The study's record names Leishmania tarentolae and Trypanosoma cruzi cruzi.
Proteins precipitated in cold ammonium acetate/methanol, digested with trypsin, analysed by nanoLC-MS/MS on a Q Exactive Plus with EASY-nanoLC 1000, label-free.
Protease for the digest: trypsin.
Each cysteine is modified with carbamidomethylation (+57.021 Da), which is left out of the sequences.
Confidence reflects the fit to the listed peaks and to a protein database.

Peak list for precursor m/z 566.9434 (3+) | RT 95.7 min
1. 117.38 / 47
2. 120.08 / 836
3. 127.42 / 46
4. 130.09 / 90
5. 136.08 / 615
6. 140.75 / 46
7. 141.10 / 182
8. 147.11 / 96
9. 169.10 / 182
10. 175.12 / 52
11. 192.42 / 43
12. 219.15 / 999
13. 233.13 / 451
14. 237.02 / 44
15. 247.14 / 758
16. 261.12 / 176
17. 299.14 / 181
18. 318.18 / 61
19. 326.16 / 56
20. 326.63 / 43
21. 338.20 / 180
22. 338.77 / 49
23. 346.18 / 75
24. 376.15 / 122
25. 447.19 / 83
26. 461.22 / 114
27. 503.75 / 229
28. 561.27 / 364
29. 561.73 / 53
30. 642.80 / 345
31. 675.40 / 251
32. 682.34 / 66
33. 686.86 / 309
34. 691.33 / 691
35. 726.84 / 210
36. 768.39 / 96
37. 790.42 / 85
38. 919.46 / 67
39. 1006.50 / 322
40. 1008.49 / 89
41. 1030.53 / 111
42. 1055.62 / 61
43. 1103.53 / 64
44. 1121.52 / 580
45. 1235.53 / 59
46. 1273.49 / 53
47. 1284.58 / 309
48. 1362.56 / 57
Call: VFAPYN(+0.98)SEDARGMIK - 99%
Monoisotopic mass: 1697.8083 Da; Matched intensity: 83%; Observed mass: 1697.808 Da
Peak labels:
147.11 → y1+ +K
675.40 → y6+
338.20 → y6++
790.42 → y7+ +D
919.46 → y8+ +E
1006.50 → y9+ +S
503.75 → y9++
1121.52 → y10+ +N(+0.98)
561.27 → y10++
1284.58 → y11+ +Y
642.80 → y11++
691.33 → y12++ +P
461.22 → y12+++
726.84 → y13++ +A
247.14 → b2+ +VF
318.18 → b3+ +A
130.09 → y1-NH3+
219.15 → a2+
141.10 → AP-CO internal
169.10 → AP internal
233.13 → PY-CO internal
261.12 → PY internal
376.15 → PYN(+0.98) internal
447.19 → APYN(+0.98) internal
120.08 → F immonium
136.08 → Y immonium